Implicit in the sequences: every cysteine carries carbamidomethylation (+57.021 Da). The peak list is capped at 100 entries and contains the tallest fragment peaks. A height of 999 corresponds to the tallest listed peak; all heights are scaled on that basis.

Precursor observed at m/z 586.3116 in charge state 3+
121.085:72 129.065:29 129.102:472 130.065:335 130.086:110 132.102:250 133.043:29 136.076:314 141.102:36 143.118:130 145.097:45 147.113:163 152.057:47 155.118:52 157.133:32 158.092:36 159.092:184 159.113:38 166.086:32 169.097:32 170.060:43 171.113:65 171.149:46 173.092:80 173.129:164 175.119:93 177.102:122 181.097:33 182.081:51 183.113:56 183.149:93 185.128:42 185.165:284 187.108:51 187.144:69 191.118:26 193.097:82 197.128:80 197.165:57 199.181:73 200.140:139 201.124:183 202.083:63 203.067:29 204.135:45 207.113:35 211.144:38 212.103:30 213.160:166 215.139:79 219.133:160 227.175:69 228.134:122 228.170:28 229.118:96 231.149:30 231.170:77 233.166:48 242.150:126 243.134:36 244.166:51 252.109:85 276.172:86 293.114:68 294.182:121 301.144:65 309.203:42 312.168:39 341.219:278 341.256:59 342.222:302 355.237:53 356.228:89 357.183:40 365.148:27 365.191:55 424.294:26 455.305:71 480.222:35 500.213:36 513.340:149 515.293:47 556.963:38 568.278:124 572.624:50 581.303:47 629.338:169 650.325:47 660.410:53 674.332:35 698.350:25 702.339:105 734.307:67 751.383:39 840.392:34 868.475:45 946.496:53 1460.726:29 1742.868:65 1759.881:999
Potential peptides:
1) KVITAFNDGLNHLDSL: 90%
PTMs: none; Calculated monoisotopic mass: 1755.9155 Da; Precursor error: -1.5 ppm; Explained intensity: 11%; Backbone bonds with an ion: 8 of 15; Measured neutral mass: 1755.913 Da; Peptide ends: one end was not made by the enzyme; Residues whose order the peaks leave open: K1-V2, T4-A5, N7-G9, N11-D14
Peaks accounted for: 132.10 y1 | 201.12 y2-H2O | 211.14 b2-NH3 | 219.13 y2 | 228.17 b2 | 341.26 b3 | 424.29 b4-H2O | 513.34 b5 | 660.41 b6 | 698.35 y6 | 946.50 b9

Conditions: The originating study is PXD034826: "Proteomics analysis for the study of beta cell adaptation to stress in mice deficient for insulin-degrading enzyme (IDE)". The sample analysed here came from Mus musculus. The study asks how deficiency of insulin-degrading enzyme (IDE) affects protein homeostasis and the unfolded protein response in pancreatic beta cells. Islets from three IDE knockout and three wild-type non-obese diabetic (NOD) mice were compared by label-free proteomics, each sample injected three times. Sample conditions: strain: NOD; material: pancreatic islets. Protease used: trypsin. MS used: timsTOF. Fragments with a clear isotope pattern were recalculated as singly charged ions.